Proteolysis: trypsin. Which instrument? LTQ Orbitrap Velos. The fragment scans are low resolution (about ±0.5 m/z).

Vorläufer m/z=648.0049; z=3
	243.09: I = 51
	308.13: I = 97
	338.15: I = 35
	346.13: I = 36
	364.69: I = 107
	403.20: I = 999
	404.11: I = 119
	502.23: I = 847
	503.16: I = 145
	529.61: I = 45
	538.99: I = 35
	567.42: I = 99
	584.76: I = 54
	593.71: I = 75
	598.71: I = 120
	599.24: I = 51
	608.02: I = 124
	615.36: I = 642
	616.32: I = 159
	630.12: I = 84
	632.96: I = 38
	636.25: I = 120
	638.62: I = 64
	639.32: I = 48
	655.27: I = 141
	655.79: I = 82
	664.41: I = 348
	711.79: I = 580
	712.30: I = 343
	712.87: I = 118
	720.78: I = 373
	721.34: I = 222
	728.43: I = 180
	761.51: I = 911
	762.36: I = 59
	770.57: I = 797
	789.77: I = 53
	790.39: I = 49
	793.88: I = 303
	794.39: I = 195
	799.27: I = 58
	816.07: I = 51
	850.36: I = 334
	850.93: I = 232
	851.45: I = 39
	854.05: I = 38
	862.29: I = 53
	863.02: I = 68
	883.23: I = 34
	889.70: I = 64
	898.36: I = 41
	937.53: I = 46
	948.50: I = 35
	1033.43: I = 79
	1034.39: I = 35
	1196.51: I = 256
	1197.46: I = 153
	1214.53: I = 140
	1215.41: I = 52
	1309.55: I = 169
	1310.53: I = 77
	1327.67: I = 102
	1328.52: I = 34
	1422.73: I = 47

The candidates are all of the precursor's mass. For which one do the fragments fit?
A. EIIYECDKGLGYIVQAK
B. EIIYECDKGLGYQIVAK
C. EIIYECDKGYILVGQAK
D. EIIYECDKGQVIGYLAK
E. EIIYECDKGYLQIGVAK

Answer: C, EIIYECDKGYILVGQAK.

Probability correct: 0.99
Peak annotations:
y_4	403.20
b_13-H2O++	761.51
y_5	502.23
b_13++	770.57
y_6	615.36
b_12++	720.78
b_11++	664.41
y_13++	712.30
y_15++	850.36
y_14++	793.88
b_10-H2O	1196.51
y_7	728.43
b_11-H2O	1309.55
y_6 isotope	616.32
b_10-H2O isotope	1197.46
y_5 isotope	503.16
b_11-H2O++	655.27
b_10	1214.53
b_10++	608.02
b_10-H2O++	598.71
y_4 isotope	404.11
y_7++	364.69
b_11	1327.67
y_15+++	567.42
y_6++	308.13
b_9-H2O	1033.43
b_15++	863.02
b_10 isotope	1215.41
b_2	243.09
b_12-H2O	1422.73
b_15-H2O++	854.05
y_3	346.13
y_9	948.50
y_10++	538.99
b_3-H2O	338.15
b_11 isotope	1328.52